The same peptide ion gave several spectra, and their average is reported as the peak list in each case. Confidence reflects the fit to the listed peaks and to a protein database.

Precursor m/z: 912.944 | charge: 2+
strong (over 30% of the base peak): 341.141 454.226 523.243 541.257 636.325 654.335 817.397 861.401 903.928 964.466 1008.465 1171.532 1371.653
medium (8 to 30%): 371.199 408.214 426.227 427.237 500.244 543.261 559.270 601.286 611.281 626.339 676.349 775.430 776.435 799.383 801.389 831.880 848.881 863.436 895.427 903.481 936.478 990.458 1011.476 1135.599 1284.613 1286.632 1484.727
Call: PGADLSIYFPYTESHK - secure, 99%
Modified residues: none
Bond coverage: 9 of 15
Source protein: Sucrose synthase 2 (SUS1, P49036)
Position in protein: 529-544
Organism: Zea mays
Order taken from the database: P1-D4, P10-Y11, S14-K16
Peak assignments: b4 (341.141) | y3 (371.199) | a5 (426.227) | a5 iso1 (427.237) | b5 (454.226) | y4 (500.244) | b6-18 (523.243) | b6 (541.257) | y5 (601.286) | a7 (626.339) | b7-18 (636.325) | b7 (654.335) | b8-18 (799.383) | b8 (817.397) | y7 (861.401) | parent-18^2 (903.928) | a9 (936.478) | b9 (964.466) | y8-18 (990.458) | y8 (1008.465) | y9 (1171.532) | y10 (1284.613) | y11 (1371.653) | y12 (1484.727)

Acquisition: The sample derives from Zea mays. Fragmentation mode: CID.